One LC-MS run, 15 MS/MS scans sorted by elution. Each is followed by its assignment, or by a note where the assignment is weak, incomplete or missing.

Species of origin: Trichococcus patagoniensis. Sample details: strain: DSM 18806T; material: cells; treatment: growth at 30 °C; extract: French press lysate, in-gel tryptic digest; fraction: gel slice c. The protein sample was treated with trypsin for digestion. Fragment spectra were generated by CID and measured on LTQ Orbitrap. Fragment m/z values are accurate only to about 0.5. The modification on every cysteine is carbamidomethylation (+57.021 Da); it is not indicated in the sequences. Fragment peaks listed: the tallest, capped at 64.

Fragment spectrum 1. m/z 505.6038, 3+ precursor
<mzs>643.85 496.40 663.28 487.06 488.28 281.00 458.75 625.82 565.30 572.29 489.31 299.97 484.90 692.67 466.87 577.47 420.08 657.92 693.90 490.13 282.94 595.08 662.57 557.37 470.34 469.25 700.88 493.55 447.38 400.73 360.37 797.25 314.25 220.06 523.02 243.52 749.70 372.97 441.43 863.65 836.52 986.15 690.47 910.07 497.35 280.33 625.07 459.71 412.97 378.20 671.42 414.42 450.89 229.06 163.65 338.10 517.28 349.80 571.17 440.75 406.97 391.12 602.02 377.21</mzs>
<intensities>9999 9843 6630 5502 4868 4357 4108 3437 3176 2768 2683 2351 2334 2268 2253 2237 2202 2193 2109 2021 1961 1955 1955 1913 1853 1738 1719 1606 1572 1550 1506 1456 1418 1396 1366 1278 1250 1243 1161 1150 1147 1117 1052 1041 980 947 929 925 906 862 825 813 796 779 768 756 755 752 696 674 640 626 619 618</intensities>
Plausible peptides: no reliable match

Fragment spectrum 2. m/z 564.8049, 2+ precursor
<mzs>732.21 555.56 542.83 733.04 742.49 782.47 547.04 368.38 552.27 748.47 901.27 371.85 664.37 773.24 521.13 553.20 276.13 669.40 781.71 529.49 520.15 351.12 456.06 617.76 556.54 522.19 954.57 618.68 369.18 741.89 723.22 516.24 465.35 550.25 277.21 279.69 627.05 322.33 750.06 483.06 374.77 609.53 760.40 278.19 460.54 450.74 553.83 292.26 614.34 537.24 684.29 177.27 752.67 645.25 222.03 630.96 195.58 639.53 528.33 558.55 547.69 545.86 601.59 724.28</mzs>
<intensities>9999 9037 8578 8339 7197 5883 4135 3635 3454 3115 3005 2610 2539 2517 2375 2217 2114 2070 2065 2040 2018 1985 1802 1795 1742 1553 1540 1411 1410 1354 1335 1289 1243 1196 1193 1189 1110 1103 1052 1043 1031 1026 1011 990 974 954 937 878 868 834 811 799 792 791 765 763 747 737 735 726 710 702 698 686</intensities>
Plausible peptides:
* EVSAPGQVSVR (low)
Peak identities:
ion	m/z
y6	645.25
y7	742.49
y7(2+)	371.85
y9(2+)	450.74
b7	669.40
b10	954.57
parent-H2O(2+)	555.56

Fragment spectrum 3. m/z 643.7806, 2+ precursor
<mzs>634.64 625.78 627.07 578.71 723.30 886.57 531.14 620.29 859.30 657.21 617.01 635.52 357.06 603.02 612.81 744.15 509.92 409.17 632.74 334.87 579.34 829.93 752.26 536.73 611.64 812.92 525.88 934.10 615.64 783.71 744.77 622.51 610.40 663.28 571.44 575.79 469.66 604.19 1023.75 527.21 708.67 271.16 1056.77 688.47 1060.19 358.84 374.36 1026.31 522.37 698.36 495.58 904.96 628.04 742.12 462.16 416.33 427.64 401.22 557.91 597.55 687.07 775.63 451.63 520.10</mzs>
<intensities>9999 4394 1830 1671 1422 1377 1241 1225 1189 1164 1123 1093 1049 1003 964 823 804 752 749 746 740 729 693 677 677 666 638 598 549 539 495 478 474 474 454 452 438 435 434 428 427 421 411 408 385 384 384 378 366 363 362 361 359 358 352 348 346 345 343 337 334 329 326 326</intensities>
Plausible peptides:
* QPAMDSFTSM[Oxidation]R (high)
Monoisotopic mass: 1285.5431 Da; Intensity explained: 29%; Bonds covered: 6 of 10; Organism: Trichococcus patagoniensis
Peak identities:
ion	m/z
y3	409.17
y4	509.92
y5	657.21
y6	744.15
y7	859.30
y9(2+)	531.14
parent-H2O(2+)	634.64

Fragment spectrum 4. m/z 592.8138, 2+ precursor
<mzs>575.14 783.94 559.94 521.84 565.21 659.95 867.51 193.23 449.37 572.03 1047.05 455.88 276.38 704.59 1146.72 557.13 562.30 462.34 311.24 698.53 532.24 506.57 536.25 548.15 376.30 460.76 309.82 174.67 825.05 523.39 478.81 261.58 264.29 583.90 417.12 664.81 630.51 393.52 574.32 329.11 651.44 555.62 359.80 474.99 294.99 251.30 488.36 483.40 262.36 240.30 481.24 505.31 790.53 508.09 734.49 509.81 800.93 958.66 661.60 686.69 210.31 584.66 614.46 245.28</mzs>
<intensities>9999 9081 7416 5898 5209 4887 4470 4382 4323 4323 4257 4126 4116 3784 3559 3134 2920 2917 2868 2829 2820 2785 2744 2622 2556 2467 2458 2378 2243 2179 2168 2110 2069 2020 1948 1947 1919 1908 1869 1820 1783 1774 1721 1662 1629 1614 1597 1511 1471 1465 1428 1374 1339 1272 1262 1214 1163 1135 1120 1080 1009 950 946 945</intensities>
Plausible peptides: no confident match

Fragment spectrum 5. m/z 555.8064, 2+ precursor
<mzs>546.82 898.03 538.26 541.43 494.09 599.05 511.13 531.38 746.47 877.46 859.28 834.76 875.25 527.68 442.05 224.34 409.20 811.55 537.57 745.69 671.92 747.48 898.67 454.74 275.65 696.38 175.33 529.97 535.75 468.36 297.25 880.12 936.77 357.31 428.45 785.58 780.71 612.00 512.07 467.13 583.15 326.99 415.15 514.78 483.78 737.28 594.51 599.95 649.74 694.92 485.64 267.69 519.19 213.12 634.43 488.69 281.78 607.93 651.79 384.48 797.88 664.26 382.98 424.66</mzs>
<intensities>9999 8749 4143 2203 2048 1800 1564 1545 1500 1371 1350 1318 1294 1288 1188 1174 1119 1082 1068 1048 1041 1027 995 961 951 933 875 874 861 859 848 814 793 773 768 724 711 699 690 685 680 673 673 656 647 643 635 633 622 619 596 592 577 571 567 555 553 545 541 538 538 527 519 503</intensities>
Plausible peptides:
* VLSDIATYTK (low)
Peak identities:
ion	m/z
y5	583.15
y6	696.38
y7	811.55
y8	898.03
b2	213.12
b4	415.15
parent-H2O(2+)	546.82

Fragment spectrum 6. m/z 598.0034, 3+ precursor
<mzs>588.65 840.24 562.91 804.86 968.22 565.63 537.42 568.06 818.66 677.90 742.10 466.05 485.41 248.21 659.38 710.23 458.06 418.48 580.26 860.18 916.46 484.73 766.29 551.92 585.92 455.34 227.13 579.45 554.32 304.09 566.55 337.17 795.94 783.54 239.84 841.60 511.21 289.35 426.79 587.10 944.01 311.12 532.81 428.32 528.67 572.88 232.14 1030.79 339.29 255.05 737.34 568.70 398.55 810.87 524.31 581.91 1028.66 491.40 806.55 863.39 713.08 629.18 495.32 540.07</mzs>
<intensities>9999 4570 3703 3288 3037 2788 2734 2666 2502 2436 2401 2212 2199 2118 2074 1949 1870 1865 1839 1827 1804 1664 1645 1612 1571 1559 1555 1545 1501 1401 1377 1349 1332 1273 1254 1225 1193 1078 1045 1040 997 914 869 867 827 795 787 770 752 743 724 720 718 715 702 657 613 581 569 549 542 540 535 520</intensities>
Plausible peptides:
* IALVHNQTPETLSVAAK (very low)
Peak identities:
ion	m/z
y3	289.35
y6	588.65
y8	818.66
y11(2+)	572.88
y13(3+)	466.05
y15(2+)	804.86
y16(2+)	840.24
b12(2+)	659.38

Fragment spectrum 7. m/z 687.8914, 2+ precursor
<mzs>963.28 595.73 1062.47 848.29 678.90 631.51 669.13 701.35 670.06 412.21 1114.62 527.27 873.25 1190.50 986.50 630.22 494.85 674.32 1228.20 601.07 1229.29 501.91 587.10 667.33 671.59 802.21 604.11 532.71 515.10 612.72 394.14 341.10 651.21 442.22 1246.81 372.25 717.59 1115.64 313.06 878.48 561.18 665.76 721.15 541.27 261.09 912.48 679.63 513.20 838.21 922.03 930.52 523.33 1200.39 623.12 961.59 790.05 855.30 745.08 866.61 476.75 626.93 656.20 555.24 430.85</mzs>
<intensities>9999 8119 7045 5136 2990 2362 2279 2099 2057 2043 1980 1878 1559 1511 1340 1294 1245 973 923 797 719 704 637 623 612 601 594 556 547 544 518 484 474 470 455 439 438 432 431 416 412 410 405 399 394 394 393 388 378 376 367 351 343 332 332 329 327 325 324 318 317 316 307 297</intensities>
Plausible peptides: no confident match

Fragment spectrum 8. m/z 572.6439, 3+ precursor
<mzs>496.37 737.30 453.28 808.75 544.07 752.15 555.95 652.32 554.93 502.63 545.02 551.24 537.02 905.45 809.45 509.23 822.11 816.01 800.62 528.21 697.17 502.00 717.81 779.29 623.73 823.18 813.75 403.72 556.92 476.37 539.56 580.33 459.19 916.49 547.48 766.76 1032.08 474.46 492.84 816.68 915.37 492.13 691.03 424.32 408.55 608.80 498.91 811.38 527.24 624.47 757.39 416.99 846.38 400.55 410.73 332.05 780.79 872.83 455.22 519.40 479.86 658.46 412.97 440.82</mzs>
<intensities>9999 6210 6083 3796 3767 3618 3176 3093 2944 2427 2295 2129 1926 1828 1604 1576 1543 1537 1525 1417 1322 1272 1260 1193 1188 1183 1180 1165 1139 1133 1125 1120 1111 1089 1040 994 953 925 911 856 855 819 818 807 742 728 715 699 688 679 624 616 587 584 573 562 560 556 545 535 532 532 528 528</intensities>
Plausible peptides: unassigned

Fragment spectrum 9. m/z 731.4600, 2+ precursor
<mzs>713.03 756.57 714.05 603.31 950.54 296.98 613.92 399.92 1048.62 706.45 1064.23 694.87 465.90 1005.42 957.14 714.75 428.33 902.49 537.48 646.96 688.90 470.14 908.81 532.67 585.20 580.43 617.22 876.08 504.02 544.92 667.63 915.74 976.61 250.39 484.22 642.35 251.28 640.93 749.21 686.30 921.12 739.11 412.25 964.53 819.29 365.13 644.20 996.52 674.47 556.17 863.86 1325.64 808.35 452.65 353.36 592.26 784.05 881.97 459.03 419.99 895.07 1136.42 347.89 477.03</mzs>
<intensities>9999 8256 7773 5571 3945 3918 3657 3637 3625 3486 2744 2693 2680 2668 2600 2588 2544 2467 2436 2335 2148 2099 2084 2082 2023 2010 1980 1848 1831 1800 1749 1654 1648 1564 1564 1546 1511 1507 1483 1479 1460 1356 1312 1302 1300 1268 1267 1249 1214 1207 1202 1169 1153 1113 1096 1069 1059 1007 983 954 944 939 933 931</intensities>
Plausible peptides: no confident match

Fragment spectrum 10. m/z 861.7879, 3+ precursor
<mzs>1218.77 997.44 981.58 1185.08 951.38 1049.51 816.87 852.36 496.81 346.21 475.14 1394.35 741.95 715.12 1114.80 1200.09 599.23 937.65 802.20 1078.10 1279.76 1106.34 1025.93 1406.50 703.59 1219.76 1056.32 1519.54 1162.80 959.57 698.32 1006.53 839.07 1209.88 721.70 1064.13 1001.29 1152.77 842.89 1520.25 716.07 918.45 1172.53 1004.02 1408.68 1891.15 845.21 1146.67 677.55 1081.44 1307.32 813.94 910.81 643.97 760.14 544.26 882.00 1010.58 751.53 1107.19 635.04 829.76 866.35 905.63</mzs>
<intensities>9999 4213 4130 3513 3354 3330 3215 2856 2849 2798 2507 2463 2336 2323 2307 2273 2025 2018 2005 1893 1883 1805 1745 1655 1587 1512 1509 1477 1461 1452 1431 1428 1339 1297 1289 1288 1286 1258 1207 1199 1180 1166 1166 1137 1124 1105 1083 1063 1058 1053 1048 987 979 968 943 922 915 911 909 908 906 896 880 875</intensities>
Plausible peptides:
* VLFTEPYLNNSQIIVTM[Oxidation]ADSAIK (high)
Monoisotopic mass: 2582.3302 Da; Intensity explained: 34%; Bonds covered: 8 of 22; Organism: Trichococcus patagoniensis
Peak identities:
ion	m/z
y8	852.36
y9	951.38
y18(2+)	997.44
b12	1406.50
b13	1519.54
b14(2+)	816.87
b15(2+)	866.35
b18(2+)	1025.93
b21(2+)	1162.80
b22(2+)	1218.77
b17-H2O(2+)	981.58
a9	1049.51
b13-H2O(2+) or y7	751.53

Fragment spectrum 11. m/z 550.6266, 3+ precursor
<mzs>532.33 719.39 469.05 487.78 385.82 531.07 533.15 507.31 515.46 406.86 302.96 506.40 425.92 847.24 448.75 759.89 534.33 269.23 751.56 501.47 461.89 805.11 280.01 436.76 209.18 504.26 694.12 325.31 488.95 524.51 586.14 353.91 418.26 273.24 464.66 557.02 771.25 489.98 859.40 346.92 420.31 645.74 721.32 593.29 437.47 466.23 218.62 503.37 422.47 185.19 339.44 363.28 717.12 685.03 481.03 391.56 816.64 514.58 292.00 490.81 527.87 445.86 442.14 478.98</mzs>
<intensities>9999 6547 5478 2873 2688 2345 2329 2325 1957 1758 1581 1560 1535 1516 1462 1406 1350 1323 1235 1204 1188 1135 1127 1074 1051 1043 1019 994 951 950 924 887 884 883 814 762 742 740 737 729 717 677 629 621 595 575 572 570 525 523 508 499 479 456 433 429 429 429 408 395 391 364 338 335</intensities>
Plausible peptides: no confident match

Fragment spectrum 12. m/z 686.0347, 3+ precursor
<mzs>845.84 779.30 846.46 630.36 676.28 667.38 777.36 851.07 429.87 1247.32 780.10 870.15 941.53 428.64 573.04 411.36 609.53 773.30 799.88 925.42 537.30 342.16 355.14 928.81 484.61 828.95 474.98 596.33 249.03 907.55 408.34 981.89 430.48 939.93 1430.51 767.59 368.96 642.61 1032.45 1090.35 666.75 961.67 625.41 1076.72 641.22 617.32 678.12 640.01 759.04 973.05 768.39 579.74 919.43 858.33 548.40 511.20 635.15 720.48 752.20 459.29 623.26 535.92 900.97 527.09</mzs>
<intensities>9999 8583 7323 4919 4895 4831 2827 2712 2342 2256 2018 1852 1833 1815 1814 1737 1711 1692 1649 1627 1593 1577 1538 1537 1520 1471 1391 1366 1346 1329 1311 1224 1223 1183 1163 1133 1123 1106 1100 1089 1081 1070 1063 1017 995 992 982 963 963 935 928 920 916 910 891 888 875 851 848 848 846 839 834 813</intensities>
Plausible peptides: no peptide assigned

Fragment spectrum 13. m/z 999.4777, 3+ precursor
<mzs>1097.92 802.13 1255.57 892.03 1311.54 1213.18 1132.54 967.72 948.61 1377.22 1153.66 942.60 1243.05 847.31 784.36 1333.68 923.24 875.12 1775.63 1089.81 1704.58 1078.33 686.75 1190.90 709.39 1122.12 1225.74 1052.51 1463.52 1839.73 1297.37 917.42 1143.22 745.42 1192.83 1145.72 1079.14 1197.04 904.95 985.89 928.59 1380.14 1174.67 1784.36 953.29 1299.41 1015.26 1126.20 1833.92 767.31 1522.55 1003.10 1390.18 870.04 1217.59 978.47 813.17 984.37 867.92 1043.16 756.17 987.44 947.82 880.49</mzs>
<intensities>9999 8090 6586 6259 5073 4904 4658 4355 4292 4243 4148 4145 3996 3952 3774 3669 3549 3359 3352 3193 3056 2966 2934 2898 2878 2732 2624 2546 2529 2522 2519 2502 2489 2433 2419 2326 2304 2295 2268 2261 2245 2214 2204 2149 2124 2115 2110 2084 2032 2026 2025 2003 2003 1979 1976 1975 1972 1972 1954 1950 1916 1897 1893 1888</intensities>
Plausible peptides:
* EAEPDFIFLTGDQIQGDEVFDPSVAEK (high)
Monoisotopic mass: 2995.3975 Da; Intensity explained: 24%; Bonds covered: 8 of 26; Organism: Trichococcus patagoniensis
Peak identities:
ion	m/z
y7	745.42
y8	892.03
y14(2+)	767.31
y17(2+)	917.42
y18(2+)	967.72
y20(2+)	1097.92
y24(2+)	1333.68
b7	802.13
b13	1463.52
b15	1704.58
b20(2+)	1126.20

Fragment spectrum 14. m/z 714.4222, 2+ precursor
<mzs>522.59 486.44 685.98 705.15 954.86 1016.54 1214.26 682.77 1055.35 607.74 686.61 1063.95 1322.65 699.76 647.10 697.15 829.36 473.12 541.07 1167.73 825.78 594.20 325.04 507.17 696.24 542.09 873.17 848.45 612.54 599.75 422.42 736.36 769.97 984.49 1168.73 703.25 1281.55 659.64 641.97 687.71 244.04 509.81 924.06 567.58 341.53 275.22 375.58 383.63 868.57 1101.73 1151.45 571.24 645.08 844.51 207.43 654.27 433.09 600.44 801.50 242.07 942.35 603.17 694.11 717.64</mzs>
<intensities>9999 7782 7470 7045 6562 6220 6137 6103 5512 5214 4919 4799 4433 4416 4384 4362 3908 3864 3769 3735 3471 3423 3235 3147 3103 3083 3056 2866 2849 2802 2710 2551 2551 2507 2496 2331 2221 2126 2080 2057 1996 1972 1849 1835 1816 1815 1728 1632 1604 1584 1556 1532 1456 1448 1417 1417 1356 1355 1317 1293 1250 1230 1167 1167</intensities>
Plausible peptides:
* NVEMNQLILLLK (high)
Monoisotopic mass: 1426.8218 Da; Intensity explained: 23%; Bonds covered: 6 of 11; Organism: Trichococcus patagoniensis
Peak identities:
ion	m/z
y4	486.44
y8	954.86
y10(2+)	607.74
b7	829.36
b8	942.35
b9	1055.35
b11	1281.55
y2-H2O	242.07
b3-H2O	325.04
b5-NH3	571.24
b10-NH3	1151.45
parent-H2O(2+)	705.15

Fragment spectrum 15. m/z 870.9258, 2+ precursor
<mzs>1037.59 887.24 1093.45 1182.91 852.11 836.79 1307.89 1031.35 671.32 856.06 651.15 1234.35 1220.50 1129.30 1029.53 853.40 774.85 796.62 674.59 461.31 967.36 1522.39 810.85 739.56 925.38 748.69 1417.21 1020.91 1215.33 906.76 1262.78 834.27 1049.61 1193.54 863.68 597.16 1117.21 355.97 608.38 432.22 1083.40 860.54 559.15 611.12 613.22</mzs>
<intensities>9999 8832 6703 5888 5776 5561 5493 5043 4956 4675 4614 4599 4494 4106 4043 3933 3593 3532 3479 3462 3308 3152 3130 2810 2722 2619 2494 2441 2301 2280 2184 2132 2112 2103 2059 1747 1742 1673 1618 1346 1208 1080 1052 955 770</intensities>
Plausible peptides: no peptide assigned